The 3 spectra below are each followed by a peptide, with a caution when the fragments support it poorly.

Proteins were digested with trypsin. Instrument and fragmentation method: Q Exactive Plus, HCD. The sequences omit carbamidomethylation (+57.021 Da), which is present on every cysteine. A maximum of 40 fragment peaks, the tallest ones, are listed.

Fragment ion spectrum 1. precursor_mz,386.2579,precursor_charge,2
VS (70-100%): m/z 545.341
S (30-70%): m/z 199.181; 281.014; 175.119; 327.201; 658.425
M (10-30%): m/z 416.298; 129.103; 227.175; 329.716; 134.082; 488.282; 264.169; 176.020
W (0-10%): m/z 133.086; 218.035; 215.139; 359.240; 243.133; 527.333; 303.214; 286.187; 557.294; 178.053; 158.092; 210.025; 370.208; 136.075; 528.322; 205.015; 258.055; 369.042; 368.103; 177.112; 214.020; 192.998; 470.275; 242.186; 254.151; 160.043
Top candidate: LLVSLAR
Est. probability: 0.35
Peak annotations:
158.092 y(1)-NH3
175.119 y(1)
199.181 a(2)
227.175 b(2)
264.169 y(5)-H2O++
329.716 y(6)++
359.240 y(3)
527.333 y(5)-H2O
545.341 y(5)
658.425 y(6)

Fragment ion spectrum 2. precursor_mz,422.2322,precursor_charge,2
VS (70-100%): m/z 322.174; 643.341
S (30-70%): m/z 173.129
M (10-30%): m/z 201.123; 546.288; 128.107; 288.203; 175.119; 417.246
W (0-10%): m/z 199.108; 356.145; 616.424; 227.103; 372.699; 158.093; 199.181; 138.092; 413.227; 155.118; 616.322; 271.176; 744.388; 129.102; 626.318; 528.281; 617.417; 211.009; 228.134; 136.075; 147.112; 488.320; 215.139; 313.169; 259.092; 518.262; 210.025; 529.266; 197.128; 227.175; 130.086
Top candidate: LSPEEIR
Est. probability: 0.90
Elemental formula: C36H62N10O13; Bonds covered: 5 of 6; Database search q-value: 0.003
Peak annotations:
158.093 y(1)-NH3
173.129 a(2)
175.119 y(1)
199.108 int PE-CO
201.123 b(2)
227.103 int PE
259.092 int EE
271.176 y(2)-NH3
288.203 y(2)
313.169 y(5)-H2O++
322.174 y(5)++
356.145 int PEE
413.227 precursor-H2O++
417.246 y(3)
528.281 y(4)-H2O
529.266 y(4)-NH3
546.288 y(4)
626.318 y(5)-NH3
643.341 y(5)

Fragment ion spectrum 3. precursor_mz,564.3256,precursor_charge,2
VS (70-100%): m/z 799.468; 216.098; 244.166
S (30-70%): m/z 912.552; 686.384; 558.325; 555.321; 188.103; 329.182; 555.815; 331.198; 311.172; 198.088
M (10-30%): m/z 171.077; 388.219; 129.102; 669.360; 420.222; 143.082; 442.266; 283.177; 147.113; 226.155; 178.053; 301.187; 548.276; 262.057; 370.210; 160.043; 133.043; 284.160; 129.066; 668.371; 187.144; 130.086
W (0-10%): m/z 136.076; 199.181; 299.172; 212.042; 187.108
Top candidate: VSAALKDPAQK
Est. probability: 0.40
Peak annotations:
129.102 y(1)-H2O
130.086 y(1)-NH3
147.113 y(1)
187.108 b(2)
301.187 a(4)
311.172 b(4)-H2O
329.182 b(4)
442.266 b(5)
555.321 precursor-H2O++
555.815 precursor-NH3++
669.360 y(6)-NH3
686.384 y(6)
799.468 y(7)